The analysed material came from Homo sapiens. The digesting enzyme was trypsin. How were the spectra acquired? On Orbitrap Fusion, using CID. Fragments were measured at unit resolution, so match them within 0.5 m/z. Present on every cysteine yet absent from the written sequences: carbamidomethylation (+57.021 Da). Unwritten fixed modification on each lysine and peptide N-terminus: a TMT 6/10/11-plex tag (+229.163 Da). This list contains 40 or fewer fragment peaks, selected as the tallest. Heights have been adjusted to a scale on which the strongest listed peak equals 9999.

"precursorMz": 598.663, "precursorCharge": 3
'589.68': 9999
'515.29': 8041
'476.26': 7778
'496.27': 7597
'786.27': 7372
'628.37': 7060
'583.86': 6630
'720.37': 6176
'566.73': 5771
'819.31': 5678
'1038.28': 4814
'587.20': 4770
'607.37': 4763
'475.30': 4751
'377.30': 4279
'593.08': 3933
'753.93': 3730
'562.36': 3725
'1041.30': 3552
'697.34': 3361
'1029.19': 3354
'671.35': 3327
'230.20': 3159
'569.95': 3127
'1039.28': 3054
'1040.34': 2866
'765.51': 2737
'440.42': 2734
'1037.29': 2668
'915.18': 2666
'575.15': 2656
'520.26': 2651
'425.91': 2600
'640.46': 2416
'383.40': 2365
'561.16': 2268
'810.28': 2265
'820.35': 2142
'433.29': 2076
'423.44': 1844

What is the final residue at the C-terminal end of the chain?
R (arginine).

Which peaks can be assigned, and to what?
383.40: y6++
440.42: y7++
515.29: y4
562.36: y9++
575.15: b8-H2O++ or b8-NH3++
583.86: b8++
628.37: y5
640.46: b9++
671.35: b4
697.34: b10++
753.93: b11++
765.51: y6
786.27: b5
810.28: b12++

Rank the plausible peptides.
1. VNVEDENHINIIR 0.99

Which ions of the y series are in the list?
y4, y5, y6, y7 and y9.